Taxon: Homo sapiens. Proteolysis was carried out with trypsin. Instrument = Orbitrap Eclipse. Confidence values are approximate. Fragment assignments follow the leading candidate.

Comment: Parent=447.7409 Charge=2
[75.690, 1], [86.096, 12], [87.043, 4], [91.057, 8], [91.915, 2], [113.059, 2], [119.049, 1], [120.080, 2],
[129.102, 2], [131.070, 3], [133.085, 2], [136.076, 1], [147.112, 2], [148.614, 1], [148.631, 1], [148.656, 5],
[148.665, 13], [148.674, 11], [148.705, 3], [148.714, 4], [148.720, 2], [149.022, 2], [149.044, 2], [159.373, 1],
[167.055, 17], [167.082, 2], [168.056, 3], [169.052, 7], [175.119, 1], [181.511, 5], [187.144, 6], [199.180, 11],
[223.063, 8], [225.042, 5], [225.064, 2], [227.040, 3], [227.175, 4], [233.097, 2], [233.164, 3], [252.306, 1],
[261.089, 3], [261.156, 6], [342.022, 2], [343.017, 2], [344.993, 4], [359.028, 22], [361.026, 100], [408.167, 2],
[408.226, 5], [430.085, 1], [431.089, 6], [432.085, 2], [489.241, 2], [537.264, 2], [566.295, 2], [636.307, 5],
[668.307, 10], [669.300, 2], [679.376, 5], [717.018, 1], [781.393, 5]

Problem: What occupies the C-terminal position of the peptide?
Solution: It is lysine (K).

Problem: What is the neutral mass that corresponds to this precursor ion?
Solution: 893.467 Da, i.e. (m/z − 1.00728) × 2.

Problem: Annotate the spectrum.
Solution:
147.112,y1+
261.156,y2+
408.226,y3+
537.264,y4+
668.307,y5+
781.393,y6+
227.175,b2+
129.102,y1-H2O+
199.180,a2+
86.096,immonium L/I
120.080,immonium F

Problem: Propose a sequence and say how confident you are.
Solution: ILMEFNK
Reliability: 0.99
Lower-ranked matches: none in contention

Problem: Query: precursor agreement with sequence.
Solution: The deviation from the calculated m/z of 447.7413 is -0.9 ppm.

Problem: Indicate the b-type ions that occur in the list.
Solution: b2.